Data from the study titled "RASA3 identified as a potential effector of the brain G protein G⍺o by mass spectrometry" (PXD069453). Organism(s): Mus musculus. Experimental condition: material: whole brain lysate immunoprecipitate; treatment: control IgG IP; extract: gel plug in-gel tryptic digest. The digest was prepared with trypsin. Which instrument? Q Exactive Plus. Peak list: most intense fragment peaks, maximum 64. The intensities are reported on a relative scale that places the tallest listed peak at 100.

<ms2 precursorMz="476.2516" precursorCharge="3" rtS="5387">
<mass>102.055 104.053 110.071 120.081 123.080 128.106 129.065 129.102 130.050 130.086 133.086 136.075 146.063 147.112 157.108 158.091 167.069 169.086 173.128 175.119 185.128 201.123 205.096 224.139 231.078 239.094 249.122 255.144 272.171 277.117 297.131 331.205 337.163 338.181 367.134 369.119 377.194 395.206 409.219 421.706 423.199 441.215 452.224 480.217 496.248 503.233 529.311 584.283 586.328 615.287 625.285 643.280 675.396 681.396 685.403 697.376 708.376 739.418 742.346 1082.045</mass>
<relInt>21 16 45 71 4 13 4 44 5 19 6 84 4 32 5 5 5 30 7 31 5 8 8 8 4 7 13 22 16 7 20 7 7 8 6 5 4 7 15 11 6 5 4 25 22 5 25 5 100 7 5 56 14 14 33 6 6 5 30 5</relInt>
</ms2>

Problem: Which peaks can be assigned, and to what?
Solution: {"175.119": "y1", "272.171": "y2", "529.311": "y5", "586.328": "y6", "685.403": "y7", "367.134": "b4", "480.217": "b5", "643.280": "b6", "742.346": "b7", "157.108": "y1-H2O", "158.091": "y1-NH3", "255.144": "y2-NH3", "452.224": "a5", "615.287": "a6", "173.128": "internal-SI-CO", "201.123": "internal-SI", "110.071": "immonium H", "136.075": "immonium Y"}

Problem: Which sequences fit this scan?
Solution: HGGDLYVVGGSIPR [99%]

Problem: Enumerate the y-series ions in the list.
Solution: y1, y2, y5, y6 and y7.

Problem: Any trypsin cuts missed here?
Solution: None were missed.

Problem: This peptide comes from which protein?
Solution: Kelch repeat and BTB domain-containing protein 4 (Kbtbd4, Q8R179), residues 299 to 312.